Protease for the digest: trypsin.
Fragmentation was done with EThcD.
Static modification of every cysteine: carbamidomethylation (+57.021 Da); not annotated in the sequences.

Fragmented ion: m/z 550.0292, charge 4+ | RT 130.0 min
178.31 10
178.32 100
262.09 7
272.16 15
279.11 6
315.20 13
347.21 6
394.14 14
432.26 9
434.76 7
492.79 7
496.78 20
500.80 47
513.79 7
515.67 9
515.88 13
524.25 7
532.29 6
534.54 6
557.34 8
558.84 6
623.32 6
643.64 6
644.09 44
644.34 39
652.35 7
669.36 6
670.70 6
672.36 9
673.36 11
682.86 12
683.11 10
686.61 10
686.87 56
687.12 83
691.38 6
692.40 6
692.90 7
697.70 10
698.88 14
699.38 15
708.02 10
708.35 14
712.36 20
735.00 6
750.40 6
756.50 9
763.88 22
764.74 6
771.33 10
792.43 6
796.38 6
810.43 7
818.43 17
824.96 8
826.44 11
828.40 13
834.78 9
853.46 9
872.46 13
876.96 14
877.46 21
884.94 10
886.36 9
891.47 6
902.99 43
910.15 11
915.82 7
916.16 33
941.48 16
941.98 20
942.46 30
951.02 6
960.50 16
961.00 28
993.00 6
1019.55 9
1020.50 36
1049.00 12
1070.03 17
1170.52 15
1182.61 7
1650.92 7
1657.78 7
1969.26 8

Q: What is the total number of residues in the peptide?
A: A total of 18 residues.

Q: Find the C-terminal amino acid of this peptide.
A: Arginine (R).

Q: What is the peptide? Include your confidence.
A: TCDYITDTINALKELDRR (prob. 0.98)

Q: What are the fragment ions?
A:
* 500.80 = y8^2+
* 315.20 = z2 +RR
* 272.16 = z4^2+ +LD
* 672.36 = z5 +E
* 492.79 = z8^2+ +ALK
* 902.99 = z15^2+
* 960.50 = z16^2+ +D
* 262.09 = b2 +TC
* 279.11 = c2 +TC
* 394.14 = c3 +D
* 771.33 = c6 +YIT
* 886.36 = c7 +D
* 763.88 = c13^2+
* 828.40 = c14^2+ +E
* 884.94 = c15^2+ +L
* 942.46 = c16^2+ +D
* 1020.50 = c17^2+ +R
* 673.36 = z5+H
* 961.00 = z16^2+ 13C

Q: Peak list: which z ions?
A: z2, z4, z5, z8, z15 and z16.

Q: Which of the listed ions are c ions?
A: c2, c3, c6, c7, c13, c14, c15, c16 and c17.

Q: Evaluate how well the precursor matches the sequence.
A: The m/z calculates to 550.0284, so the error is +1.5 ppm.

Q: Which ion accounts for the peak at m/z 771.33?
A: mz=771.33; ion=c6; description=the first 6 residues (TCDYIT), charge 1+